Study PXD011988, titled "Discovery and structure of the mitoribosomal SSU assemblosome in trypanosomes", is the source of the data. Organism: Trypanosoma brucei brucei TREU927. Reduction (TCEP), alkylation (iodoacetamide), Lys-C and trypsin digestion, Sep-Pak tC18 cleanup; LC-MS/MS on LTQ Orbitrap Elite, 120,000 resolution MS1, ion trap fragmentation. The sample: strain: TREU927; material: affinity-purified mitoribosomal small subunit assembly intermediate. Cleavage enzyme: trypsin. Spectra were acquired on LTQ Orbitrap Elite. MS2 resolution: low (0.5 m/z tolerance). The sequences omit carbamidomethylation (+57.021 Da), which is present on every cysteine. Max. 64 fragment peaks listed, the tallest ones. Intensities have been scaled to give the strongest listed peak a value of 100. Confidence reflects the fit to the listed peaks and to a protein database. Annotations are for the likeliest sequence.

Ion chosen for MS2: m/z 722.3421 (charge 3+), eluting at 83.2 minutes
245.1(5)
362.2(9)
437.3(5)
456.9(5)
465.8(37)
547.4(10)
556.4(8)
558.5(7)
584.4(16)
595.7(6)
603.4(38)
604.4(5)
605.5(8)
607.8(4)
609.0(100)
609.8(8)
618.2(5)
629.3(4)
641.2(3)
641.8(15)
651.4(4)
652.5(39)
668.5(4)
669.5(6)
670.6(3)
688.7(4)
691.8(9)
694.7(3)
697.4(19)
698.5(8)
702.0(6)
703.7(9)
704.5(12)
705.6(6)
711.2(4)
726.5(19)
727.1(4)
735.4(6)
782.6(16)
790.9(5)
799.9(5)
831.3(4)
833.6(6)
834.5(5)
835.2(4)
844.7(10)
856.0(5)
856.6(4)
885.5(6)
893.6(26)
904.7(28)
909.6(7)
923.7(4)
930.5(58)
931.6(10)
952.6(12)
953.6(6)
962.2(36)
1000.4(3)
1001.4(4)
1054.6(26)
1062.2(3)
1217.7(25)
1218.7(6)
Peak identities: none made
Best match: unidentified